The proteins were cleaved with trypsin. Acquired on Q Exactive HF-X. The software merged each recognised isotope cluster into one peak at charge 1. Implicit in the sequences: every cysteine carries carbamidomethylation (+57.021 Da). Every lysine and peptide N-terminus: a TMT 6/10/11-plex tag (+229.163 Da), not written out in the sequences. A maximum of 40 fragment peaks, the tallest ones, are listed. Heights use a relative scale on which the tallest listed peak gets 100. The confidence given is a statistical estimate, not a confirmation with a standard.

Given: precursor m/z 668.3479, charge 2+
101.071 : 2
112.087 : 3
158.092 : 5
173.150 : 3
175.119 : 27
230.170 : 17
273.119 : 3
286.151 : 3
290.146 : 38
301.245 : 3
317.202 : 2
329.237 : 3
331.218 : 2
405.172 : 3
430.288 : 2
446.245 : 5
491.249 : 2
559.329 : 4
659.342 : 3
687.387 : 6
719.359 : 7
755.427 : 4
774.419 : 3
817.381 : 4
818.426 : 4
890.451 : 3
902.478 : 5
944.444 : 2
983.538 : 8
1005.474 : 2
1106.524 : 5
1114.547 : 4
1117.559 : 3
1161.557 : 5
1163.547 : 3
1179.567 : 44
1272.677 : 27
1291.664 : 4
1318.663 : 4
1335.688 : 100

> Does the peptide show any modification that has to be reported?
No, none.

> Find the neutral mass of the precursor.
Computed: 1334.681 Da. Method: (m/z − 1.00728) × 2.

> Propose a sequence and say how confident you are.
TCVEVTAGNR
Confidence in the match: 0.99

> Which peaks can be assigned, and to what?
1335.688: prec, 175.119: y1, 230.170: cleaved tag, 719.359: b4, 158.092: y1-NH3, 818.426: b5, 659.342: prec-H2O++, 112.087: immonium R-NH3, 1005.474: y9, 331.218: b1, 491.249: b2

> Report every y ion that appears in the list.
y1 and y9.